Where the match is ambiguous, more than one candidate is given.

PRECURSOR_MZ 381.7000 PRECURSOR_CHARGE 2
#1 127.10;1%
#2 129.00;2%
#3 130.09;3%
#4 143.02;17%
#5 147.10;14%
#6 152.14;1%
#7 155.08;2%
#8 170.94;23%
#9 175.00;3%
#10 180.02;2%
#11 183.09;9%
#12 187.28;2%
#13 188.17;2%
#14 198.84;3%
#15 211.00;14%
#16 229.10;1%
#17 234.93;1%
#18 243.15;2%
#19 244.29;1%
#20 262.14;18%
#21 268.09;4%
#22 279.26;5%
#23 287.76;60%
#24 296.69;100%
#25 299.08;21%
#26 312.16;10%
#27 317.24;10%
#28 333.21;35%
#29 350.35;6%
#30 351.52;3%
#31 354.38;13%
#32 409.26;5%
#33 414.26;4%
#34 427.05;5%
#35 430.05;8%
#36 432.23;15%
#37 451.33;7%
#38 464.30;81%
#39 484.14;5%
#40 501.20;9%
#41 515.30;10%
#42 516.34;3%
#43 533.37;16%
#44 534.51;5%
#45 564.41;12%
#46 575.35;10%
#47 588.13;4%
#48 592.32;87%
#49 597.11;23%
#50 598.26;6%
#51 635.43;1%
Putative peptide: GIQMASR - 99%
PTMs: none | Monoisotopic mass: 761.3854 Da | Mass error: +0.1 ppm | Cleavages seen: 5 of 6 | Precursor neutral mass: 761.385 Da | Order not fixed by the main ion series: G1-I2
Assigned peaks: a2 (143.02), b2 (170.94), y1 (175.00), y2 (262.14), y5-H2O^2+ (287.76), y5^2+ (296.69), b3 (299.08), y3 (333.21), b4 (430.05), y4 (464.30), b5-NH3 (484.14), b5 (501.20), b6 (588.13), y5 (592.32)

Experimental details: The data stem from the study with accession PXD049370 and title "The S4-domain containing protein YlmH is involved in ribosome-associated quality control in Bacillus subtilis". Sample organism: Bacillus subtilis subsp. subtilis str. 168. Experimental condition: strain: 168; material: cells; medium: LB; extract: anti-FLAG affinity pull-down, in-gel tryptic digest. The sample was digested using trypsin. Spectrometer: Q Exactive Plus. Fragment masses are of low resolution, good to about 0.5 m/z.